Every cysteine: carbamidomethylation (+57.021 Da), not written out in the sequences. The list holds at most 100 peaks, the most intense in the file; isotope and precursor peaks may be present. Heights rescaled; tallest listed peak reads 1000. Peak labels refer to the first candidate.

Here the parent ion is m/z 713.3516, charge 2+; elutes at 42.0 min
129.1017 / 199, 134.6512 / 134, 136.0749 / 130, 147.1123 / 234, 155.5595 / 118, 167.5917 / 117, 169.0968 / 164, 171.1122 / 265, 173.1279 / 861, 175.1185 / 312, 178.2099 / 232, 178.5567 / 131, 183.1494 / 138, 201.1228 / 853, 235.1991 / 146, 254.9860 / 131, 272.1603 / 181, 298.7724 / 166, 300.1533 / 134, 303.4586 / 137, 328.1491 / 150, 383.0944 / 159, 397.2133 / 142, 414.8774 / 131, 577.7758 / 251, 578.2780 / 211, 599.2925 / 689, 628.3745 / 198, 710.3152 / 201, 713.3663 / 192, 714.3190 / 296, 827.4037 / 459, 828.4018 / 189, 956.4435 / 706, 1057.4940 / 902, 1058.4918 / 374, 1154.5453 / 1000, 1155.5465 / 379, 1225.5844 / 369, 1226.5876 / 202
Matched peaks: 175.1185 is y1, 956.4435 is y7, 1057.4940 is y8, 1154.5453 is y9, 577.7758 is y9 2+, 1225.5844 is y10, 201.1228 is b2, 272.1603 is b3, 827.4037 is b8, 173.1279 is a2, 169.0968 is int. AP, 328.1491 is int. PTE, 136.0749 is Imm-Y, 578.2780 is y9 2+ 13C, 828.4018 is b8 13C, 1058.4918 is y8 13C, 1155.5465 is y9 13C, 1226.5876 is y10 13C
Putative peptide: SIAPTEIDNYFR (high)
Modifications: none | Elemental formula: C64H96N16O21 | Calculated monoisotopic mass: 1424.6936 Da | Error: -3.5 ppm | Intensity explained: 64% | Bonds covered: 6 of 11 | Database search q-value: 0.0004 | Species: Flavobacterium johnsoniae | Neutral mass: 1424.689 Da | Order taken from the database: S1-I2, E6-D8, N9-F11

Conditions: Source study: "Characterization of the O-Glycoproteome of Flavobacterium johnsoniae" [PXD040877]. Species: Flavobacterium johnsoniae UW101. Enzymatic digestion was performed using trypsin. These spectra were measured on Orbitrap Fusion Lumos.